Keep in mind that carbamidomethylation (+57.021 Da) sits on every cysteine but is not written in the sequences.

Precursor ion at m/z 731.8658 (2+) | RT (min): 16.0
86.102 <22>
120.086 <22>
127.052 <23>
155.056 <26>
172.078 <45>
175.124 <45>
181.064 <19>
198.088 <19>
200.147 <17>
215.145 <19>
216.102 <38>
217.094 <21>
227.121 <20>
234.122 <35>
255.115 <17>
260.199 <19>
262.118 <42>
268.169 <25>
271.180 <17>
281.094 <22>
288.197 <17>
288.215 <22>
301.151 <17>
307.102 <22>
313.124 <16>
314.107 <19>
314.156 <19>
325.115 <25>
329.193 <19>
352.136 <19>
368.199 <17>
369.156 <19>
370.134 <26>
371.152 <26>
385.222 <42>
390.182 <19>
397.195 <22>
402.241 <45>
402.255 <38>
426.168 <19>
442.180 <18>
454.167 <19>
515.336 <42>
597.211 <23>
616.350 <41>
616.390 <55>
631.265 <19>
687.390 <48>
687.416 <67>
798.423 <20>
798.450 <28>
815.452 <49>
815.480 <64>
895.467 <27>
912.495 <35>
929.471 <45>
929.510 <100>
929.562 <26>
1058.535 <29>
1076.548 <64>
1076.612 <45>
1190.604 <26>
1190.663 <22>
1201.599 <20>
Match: GNTNFNQATLNLR [50%] / GNTNFNQATINLR [50%]
These differ only by I and L, which have the same mass.
Peak labels for the first candidate: y8 = 929.510 | y6 = 687.416 | y7 = 815.480 | y5 = 616.390 | b2 = 172.078 | y1 = 175.124 | y3 = 402.241 | y9 = 1076.612 | y3-NH3 = 385.222 | y4 = 515.336 | int(NF) = 262.118 | int(NT) = 216.102 | int(NF-CO) = 234.122 | y8-NH3 = 912.495 | y9-H2O = 1058.535 | y7-NH3 = 798.450 | b4-NH3 = 370.134 | y10 = 1190.604 | int(NT-H2O) = 198.088 | b6-NH3 = 631.265 | int(TL) = 215.145 | b4-H2O = 369.156 | int(FNQ) = 390.182 | y2 = 288.197 | b3-H2O = 255.115 | y2-NH3 = 271.180 | int(QAT) = 301.151

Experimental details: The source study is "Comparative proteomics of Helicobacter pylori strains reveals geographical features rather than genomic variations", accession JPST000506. Conditions of this sample: organism: Helicobacter pylori. Digest: trypsin.